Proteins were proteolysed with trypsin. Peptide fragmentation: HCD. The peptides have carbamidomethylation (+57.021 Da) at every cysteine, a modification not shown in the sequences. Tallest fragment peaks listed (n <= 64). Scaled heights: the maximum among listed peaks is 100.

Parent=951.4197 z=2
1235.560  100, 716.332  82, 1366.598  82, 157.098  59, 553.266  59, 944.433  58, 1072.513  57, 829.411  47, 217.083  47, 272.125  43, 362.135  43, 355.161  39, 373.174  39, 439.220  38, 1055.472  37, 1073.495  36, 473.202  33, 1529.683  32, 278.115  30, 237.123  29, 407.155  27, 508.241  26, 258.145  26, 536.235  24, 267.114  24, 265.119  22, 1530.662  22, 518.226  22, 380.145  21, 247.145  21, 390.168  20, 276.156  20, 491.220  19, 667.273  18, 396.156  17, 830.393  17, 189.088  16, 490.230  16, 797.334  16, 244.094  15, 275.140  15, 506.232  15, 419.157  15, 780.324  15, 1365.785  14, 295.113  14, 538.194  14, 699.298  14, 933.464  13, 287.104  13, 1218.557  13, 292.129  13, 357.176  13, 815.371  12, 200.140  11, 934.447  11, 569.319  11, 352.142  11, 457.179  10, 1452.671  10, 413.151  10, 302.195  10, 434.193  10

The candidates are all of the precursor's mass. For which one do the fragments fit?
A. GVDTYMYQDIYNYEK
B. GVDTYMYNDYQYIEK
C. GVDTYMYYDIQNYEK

The peptide is GVDTYMYQDIYNYEK (A).

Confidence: confident
Peaks accounted for:
276.156 → y2+
439.220 → y3+
553.266 → y4+
716.332 → y5+
829.411 → y6+
944.433 → y7+
1072.513 → y8+
1235.560 → y9+
1366.598 → y10+
1529.683 → y11+
157.098 → b2+
272.125 → b3+
373.174 → b4+
536.235 → b5+
667.273 → b6+
258.145 → y2-H2O+
699.298 → y5-NH3+
1055.472 → y8-NH3+
355.161 → b4-H2O+
518.226 → b5-H2O+
508.241 → a5+
189.088 → int DT-CO
217.083 → int DT
237.123 → int TY-CO
244.094 → int QD
265.119 → int TY
278.115 → int YN
292.129 → int YQ
295.113 → int YM
357.176 → int QDI
362.135 → int DTY-H2O
380.145 → int DTY
407.155 → int YQD